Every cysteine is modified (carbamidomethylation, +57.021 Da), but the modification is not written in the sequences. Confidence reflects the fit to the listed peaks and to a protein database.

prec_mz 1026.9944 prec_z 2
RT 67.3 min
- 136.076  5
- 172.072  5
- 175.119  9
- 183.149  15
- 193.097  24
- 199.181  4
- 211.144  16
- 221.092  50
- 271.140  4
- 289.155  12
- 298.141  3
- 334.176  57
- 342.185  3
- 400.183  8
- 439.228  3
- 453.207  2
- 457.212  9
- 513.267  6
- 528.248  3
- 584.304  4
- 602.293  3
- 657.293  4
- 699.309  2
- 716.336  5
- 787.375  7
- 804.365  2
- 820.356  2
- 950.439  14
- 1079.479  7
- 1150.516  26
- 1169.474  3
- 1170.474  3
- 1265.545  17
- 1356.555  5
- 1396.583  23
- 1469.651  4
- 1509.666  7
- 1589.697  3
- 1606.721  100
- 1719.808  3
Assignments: y1 175.12, y3 439.23, y4 602.29, y5 716.34, y6 787.38, y7 950.44, y8 1079.48, y9 1150.52, y10 1265.55, y11 1396.58, y12 1509.67, y13 1606.72, y14 1719.81, b2 221.09, b3 334.18, y5-NH3 699.31, y13-NH3 1589.70, a2 193.10, int. IP-CO 183.15, int. IP 211.14, int. PLM 342.19, int. PLMD 457.21, int. PLMDA 528.25, int. PLMDAE 657.29, Imm-Y 136.08
Likeliest peptide: GYLIPLMDAEYANYYTR - very high
Mods: none; Monoisotopic mass: 2051.9663 Da; Precursor mass error: +3.9 ppm; Explained intensity: 86%; Cleavages seen: 14 of 16; From protein: Splicing factor 3B subunit 1 (SF3B1, O75533); Species: Homo sapiens; Order taken from the database: G1-Y2, Y15-T16

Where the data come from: Sample source (organism): Homo sapiens. Recorded for this sample: clinical group: histologically normal; time: adult; material: monocytes; extract: basic reversed-phase peptide fractionation; method: basic reversed-phase fractionation, LTQ Orbitrap Elite; fraction: 02. MS2 fragmentation method: HCD.